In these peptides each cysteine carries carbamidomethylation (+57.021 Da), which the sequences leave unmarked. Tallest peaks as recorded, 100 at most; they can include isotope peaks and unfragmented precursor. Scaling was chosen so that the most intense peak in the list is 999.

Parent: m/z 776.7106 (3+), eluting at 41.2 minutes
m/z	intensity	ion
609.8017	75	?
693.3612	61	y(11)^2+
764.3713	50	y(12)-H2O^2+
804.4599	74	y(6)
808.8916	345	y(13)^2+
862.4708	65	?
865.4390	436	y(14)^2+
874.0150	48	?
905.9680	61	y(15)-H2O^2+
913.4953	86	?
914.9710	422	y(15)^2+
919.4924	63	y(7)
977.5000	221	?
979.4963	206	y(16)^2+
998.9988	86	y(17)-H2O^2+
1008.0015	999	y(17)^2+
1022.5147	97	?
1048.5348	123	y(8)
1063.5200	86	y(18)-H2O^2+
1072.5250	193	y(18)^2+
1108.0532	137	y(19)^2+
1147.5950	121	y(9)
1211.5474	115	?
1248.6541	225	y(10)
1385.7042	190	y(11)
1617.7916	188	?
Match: [Acetyl]-AAEGEVIACHTVEDWTEKLK
Confidence: confident, 99%
Precursor mass error: -0.2 ppm
Cleavages seen: 13 of 19
Taxon: Arabidopsis thaliana
Precursor neutral mass: 2327.110 Da
Order not fixed by the main ion series: A8-C9, W15-K20

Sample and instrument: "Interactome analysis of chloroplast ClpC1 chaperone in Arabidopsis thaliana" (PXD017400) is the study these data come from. Organism: Arabidopsis thaliana. Experimental condition: material: rosette leaf, StrepTactin affinity eluate. The protein sample was treated with trypsin for digestion. MS/MS acquired on Q Exactive.